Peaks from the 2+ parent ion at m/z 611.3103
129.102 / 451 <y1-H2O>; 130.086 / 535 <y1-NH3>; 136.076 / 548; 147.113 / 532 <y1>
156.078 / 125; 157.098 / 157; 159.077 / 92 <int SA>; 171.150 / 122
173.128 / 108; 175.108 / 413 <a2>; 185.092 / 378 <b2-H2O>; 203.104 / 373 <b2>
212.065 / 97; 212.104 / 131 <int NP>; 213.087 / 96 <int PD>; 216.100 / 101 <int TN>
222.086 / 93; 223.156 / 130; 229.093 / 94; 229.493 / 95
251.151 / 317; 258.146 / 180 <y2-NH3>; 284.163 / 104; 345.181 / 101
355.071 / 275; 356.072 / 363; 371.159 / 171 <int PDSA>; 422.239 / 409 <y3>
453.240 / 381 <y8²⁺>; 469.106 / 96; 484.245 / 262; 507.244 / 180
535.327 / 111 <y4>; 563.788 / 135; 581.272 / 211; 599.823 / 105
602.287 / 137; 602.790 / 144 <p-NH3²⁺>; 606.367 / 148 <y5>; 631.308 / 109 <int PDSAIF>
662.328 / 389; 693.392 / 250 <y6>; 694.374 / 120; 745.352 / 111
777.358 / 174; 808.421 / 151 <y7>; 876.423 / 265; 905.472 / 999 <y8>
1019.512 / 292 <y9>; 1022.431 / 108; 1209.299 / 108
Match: TTNPDSAIFQK
Confidence: 0.99
Mods: none
Formula: C53H84N14O19
Calculated monoisotopic mass: 1220.6037 Da
Precursor error: +1.9 ppm
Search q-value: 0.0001
Order taken from the database: F9-Q10

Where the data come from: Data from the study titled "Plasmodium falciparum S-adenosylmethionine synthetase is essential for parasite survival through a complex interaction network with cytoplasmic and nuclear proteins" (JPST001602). Sample details: organism: Plasmodium falciparum; strain: NF54; extract: streptavidin pull-down of biotinylated proteins; method: nanoLC-MS/MS Orbitrap Exploris 480 DDA positive mode. The proteins underwent trypsin digestion. Ion dissociation was performed by HCD.